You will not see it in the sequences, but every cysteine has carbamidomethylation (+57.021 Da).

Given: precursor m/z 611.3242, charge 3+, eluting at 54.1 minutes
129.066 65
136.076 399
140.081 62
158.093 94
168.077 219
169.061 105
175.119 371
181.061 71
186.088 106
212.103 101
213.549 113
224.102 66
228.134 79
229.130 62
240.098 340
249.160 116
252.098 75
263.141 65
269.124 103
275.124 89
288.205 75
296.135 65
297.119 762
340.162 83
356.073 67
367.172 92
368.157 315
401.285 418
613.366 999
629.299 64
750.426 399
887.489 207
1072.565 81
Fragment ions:
* 613.366 = y(5)
* 297.119 = b(4)-NH3
* 401.285 = y(3)
* 136.076 = imm(Y)
* 750.426 = y(6)
* 175.119 = y(1)
* 240.098 = b(3)-NH3
* 368.157 = b(5)-NH3
* 168.077 = b(2)-H2O
* 887.489 = y(7)
* 186.088 = b(2)
* 169.061 = b(2)-NH3
* 158.093 = a(2)
* 367.172 = b(5)-H2O
* 275.124 = internal-HH
* 1072.565 = y(9)
* 228.134 = internal-LN
* 288.205 = y(2)
* 296.135 = b(4)-H2O
* 129.066 = internal-GA
* 263.141 = internal-VY
* 629.299 = b(7)-H2O
* 229.130 = a(3)
Proposed sequence: QGAGAVYLNAHHPDILR [very strong]
Modifications: none; Measured neutral mass: 1830.951 Da

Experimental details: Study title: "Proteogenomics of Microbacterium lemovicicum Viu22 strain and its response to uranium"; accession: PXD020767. Taxon: Microbacterium sp. LEw-1055. Conditions of this sample: strain: Viu22. The protein sample was treated with trypsin for digestion. Instrument of acquisition: Q Exactive HF.